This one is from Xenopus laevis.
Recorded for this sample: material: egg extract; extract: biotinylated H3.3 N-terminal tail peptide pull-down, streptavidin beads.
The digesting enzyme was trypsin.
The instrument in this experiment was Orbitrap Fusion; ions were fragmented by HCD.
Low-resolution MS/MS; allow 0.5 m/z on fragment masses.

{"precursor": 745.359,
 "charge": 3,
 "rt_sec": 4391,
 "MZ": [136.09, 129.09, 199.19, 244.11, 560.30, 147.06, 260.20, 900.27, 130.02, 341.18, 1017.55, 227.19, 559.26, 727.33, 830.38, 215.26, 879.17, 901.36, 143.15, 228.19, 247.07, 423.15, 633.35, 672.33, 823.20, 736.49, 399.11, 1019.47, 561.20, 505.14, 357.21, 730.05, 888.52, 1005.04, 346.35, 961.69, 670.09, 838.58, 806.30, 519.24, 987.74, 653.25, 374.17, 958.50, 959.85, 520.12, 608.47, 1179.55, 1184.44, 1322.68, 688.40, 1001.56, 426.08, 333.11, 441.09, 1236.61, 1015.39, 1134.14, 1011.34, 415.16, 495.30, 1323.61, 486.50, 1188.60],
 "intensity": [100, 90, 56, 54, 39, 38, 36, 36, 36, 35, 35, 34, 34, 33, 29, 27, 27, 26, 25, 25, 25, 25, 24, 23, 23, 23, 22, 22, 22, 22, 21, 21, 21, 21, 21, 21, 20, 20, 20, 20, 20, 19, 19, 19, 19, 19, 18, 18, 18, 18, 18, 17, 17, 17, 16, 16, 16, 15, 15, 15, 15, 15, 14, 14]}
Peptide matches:
1. VNENTILGASGDYADYQYLK - 90%
PTMs: none
Molecular formula: C99H148N24O35
Share of listed intensity explained: 27%
Bond coverage: 7 of 19
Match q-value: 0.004
Neutral mass: 2233.055 Da
Assigned peaks: 147.06 = y1 +K, 260.20 = y2 +L, 423.15 = y3 +Y, 415.16 = y6^2 +DYQ, 900.27 = y7 +A, 1322.68 = y11, 1011.34 = y18^2, 987.74 = b18^2, 129.09 = y1-18, 688.40 = y12-18^2, 136.09 = imm Y, 901.36 = y7+i, 1323.61 = y11+i